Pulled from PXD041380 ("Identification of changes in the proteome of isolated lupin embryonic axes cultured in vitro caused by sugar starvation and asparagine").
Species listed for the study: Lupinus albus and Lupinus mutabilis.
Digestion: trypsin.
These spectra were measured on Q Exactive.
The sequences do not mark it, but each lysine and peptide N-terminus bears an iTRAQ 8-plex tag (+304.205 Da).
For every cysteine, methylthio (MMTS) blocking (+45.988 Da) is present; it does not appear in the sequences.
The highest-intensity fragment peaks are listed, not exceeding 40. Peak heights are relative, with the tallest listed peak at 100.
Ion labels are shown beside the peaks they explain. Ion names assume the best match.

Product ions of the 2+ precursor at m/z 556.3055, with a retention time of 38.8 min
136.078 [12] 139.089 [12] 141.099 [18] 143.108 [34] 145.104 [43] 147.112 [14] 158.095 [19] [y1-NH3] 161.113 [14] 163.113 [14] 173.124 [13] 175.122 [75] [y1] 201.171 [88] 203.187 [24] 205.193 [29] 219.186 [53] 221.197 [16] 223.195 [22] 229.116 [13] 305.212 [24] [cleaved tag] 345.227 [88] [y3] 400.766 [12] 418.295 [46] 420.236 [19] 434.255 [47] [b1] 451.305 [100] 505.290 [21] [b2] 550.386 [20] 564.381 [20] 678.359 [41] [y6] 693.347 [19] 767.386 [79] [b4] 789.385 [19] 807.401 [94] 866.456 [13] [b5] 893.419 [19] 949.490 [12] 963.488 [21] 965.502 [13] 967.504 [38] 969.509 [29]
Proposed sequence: EAFDVAR
Certainty: 0.99
Also possible: none
PTMs: only the fixed ones
Calculated monoisotopic mass: 1110.5976 Da
Bonds covered: 5 of 6
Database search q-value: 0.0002